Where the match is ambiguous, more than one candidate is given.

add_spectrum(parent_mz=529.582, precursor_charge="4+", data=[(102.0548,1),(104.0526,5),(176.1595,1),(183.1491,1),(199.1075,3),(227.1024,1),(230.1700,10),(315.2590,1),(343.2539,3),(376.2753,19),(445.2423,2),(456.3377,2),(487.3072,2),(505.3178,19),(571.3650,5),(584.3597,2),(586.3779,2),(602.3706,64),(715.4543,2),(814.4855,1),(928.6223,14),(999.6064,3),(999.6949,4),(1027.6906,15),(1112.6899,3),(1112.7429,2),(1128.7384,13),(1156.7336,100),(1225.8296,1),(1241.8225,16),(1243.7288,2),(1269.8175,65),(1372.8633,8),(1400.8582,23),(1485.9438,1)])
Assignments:
ion	m/z
y1 +K(tmt)	376.2753
y2 +E	505.3178
y3 +P	602.3706
y4 +L	715.4543
b1 +(tmt)-L	343.2539
b2 +L	456.3377
b3 +D	571.3650
b4 +K(tmt)	928.6223
b5 +V	1027.6906
b6 +E	1156.7336
b7 +L	1269.8175
b8 +M	1400.8582
y2-H2O	487.3072
y3-H2O	584.3597
a1	315.2590
a5	999.6949
a6	1128.7384
a7	1241.8225
a8	1372.8633
internal PE-CO	199.1075
internal PE	227.1024
internal LDK(tmt)	586.3779
Imm-E	102.0548
Imm-M	104.0526
tag ion	230.1700
First choice: (tmt)-LLDK(tmt)VELMLPEK(tmt), probability 0.99
Theoretical neutral mass: 2114.2993 Da
Intensity explained: 96%
Source protein: Mitochondrial pyruvate carrier 2 (MPC2, O95563)
Measured neutral mass: 2114.299 Da

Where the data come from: The biological material was derived from Homo sapiens. Recorded for this sample: material: esophageal biopsy; multiplexed: Barrett's esophagus, paired adjacent normal and non-Barrett's control biopsies. The digest was prepared with trypsin. The experiment used Q Exactive HF-X as its mass spectrometer. Fragment m/z values are singly charged equivalents where a charge could be assigned, and as recorded otherwise.